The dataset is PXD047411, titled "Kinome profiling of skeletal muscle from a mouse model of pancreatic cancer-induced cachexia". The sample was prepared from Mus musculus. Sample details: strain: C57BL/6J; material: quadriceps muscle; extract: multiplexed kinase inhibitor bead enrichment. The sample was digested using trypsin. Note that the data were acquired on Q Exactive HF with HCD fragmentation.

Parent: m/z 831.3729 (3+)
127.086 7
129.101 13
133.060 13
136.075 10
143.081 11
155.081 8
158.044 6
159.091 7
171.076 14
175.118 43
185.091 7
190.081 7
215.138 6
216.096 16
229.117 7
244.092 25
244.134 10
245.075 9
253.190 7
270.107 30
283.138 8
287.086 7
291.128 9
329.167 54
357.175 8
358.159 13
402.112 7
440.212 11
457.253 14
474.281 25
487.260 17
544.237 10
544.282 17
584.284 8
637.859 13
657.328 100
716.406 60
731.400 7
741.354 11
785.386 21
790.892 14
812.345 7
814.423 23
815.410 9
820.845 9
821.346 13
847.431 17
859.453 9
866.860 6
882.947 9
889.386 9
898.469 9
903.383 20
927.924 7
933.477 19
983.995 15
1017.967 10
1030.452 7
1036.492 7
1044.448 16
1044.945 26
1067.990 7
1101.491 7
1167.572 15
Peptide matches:
1. NELTYQM[Oxidation]EQDHNLQSVLQER isolated at M+1 (very weak, 20%)
2. NELTYQM[Oxidation]EQDHN[Deamidated]LQSVLQER (very weak, 20%)
3. NELTYQM[Oxidation]EQ[Deamidated]DHNLQSVLQER (very weak, 10%)
4. NELTYQ[Deamidated]M[Oxidation]EQDHNLQSVLQER (very weak, 5%)
What each peak is, assuming the first:
- 136.075: imm Y
- 175.118: y1
- 216.096: a2
- 244.092: b2
- 357.175: b3
- 440.212: b4-H2O
- 731.400: y6
- 859.453: y7
- 1067.990: y17(2+)